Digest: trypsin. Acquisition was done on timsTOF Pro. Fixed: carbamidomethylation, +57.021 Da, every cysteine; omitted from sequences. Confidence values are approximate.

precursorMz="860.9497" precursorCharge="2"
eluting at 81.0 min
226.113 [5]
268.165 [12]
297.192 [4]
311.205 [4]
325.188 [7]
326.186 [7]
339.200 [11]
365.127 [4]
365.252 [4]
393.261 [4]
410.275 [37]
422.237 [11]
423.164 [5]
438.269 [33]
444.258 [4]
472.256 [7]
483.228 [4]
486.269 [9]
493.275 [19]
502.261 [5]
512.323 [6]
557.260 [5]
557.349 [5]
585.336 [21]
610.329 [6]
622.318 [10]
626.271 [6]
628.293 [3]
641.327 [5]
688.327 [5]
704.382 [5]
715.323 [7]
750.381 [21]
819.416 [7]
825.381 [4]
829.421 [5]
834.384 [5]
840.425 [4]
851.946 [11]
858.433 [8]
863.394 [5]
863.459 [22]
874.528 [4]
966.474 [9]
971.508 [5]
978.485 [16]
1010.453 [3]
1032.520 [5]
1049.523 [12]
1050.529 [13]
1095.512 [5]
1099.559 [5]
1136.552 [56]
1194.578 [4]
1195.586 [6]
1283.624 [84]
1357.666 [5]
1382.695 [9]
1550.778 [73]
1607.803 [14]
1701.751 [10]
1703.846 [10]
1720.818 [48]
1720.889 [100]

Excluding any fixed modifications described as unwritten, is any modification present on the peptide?
No modifications to list.

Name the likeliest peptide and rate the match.
- LGPAVFSADIQEAFQK (confidence 0.99)

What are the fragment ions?
268.165 b3; 311.205 a4; 325.188 int. GPAV; 339.200 b4; 410.275 a5; 422.237 y3; 438.269 b5; 493.275 y4; 502.261 int. PAVFS; 585.336 b6; 622.318 y5; 750.381 y6; 840.425 b9-H2O; 851.946 prec-H2O++; 858.433 b9; 863.459 y7; 971.508 b10; 978.485 y8; 1049.523 y9; 1050.529 y9 13C; 1136.552 y10; 1283.624 y11; 1382.695 y12; 1550.778 y14; 1607.803 y15; 1720.889 prec

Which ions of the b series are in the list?
b3, b4, b5, b6, b9 and b10.

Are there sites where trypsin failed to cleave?
None were missed.

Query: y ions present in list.
y3, y4, y5, y6, y7, y8, y9, y10, y11, y12, y14 and y15.

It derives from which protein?
Hemoglobin subunit beta-like (LOC106600318, A0ABM3EZG2, Salmo salar), residues 119 to 134 (shared; other genes: 5).